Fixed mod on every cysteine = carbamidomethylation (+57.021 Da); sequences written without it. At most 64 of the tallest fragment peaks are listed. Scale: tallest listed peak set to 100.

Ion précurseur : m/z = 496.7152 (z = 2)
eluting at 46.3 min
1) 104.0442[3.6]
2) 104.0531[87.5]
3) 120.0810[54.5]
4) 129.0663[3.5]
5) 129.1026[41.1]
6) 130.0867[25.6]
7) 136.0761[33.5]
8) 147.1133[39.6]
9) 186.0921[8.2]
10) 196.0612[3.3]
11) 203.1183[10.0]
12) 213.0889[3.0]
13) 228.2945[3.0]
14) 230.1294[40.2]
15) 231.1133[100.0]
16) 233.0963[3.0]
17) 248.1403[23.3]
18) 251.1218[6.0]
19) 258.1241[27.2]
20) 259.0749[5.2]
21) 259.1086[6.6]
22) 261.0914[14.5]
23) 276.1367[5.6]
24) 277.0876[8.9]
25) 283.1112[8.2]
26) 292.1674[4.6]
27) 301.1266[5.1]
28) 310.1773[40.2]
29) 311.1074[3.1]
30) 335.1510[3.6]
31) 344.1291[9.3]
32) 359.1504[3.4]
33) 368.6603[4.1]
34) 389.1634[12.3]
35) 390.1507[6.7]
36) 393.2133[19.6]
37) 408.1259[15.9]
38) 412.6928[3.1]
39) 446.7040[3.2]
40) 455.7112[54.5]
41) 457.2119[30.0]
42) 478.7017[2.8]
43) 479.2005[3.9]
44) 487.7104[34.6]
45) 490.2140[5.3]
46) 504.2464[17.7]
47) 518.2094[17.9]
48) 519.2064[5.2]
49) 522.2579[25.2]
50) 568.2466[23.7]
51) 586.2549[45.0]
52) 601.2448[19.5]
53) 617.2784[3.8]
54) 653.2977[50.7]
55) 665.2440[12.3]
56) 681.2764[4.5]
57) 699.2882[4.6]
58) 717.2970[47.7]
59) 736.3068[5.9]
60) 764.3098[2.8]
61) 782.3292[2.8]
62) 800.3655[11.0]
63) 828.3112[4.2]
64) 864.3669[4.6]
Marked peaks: 147.1133 [y1], 310.1773 [y2], 457.2119 [y3], 586.2549 [y4], 717.2970 [y5], 359.1504 [y5^2+], 864.3669 [y6], 276.1367 [b2], 129.1026 [y1-H2O], 130.0867 [y1-NH3], 292.1674 [y2-H2O], 393.2133 [y3-CH4SO], 522.2579 [y4-CH4SO], 568.2466 [y4-H2O], 653.2977 [y5-CH4SO], 699.2882 [y5-H2O], 800.3655 [y6-CH4SO], 258.1241 [b2-H2O], 259.1086 [b2-NH3], 389.1634 [b3-H2O], 390.1507 [b3-NH3], 518.2094 [b4-H2O], 665.2440 [b5-H2O], 828.3112 [b6-H2O], 248.1403 [a2], 487.7104 [prec-H2O^2+], 233.0963 [int ME-CO], 259.0749 [int EM(ox)-H2O], 261.0914 [int ME], 277.0876 [int EM(ox)], 283.1112 [int M(ox)Y-CO], 311.1074 [int M(ox)Y], 408.1259 [int MEM(ox)], 104.0531 [immonium M], 120.0810 [immonium F], 136.0761 [immonium Y]
Likeliest peptide: QFMEM(ox)YK (99%)
Modified residues: oxidation on M5
Bonds covered: 6 of 6
Precursor neutral mass: 991.416 Da
Residues whose order the peaks leave open: none

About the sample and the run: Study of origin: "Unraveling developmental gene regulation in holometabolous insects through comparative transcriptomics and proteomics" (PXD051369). Sample origin: Bombyx mori. Conditions of this sample: material: whole animal; time: pupa, day 3 post-pupation; stage: pupa. Protein digestion was performed with trypsin. Tandem mass spectra were obtained on Orbitrap Exploris 480 by means of HCD fragmentation.